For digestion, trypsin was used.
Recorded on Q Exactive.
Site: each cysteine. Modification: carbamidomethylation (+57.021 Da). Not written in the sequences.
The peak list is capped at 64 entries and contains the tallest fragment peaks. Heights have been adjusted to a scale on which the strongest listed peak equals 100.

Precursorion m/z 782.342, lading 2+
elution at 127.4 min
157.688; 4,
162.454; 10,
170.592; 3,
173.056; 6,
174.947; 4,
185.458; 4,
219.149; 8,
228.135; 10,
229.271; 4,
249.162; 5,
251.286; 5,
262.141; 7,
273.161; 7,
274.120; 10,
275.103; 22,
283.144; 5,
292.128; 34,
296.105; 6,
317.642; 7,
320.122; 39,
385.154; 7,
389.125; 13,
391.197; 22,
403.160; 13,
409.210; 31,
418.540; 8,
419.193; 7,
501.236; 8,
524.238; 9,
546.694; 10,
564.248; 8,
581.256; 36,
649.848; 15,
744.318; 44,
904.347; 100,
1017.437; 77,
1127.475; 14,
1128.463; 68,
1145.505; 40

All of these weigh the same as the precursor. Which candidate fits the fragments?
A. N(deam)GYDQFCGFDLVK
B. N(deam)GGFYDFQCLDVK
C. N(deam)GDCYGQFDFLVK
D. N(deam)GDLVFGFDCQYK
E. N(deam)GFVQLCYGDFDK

Answer: E, N(deam)GFVQLCYGDFDK. A count of matched b and y ions gives 1 for A, 1 for B, 1 for C, 1 for D and 11 for E.

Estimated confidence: 95%
Interpreted peaks:
262.141  y2
409.210  y3
524.238  y4
581.256  y5
744.318  y6
904.347  y7
1017.437  y8
1145.505  y9
173.056  b2
320.122  b3
419.193  b4
391.197  y3-18
1127.475  y9-18
1128.463  y9-17
564.248  y9-18^2
292.128  a3
228.135  internal VQ
274.120  internal LC